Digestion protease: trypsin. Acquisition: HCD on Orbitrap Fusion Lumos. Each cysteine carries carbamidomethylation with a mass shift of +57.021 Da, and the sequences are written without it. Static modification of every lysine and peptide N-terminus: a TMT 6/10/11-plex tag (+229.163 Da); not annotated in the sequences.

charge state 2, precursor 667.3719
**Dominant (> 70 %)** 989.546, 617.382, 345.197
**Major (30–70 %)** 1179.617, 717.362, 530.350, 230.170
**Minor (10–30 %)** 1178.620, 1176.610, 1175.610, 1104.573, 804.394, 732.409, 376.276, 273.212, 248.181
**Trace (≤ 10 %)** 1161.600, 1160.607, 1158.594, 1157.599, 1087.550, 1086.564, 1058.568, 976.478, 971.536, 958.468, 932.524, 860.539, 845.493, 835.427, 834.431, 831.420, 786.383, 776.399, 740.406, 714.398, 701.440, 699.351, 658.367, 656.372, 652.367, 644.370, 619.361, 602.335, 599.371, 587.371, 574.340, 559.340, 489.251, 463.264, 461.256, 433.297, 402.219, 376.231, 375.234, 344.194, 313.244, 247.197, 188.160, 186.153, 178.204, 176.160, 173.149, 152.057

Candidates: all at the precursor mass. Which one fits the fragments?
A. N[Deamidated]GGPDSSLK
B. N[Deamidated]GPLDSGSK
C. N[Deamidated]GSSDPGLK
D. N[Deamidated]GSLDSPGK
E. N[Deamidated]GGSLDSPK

Which one? D, N[Deamidated]GSLDSPGK. The b and y ions that match come to 6 for A, 6 for B, 8 for C, 15 for D and 6 for E.

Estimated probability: 0.99
Ions assigned: 376.276 -> y1, 433.297 -> y2, 530.350 -> y3, 617.382 -> y4, 732.409 -> y5, 845.493 -> y6, 932.524 -> y7, 989.546 -> y8, 345.197 -> b1, 402.219 -> b2, 489.251 -> b3, 602.335 -> b4, 717.362 -> b5, 804.394 -> b6, 958.468 -> b8, 599.371 -> y4-H2O, 714.398 -> y5-H2O, 971.536 -> y8-H2O, 699.351 -> b5-H2O, 786.383 -> b6-H2O, 461.256 -> a3, 574.340 -> a4, 776.399 -> a6, 658.367 -> p-H2O++, 230.170 -> cleaved tag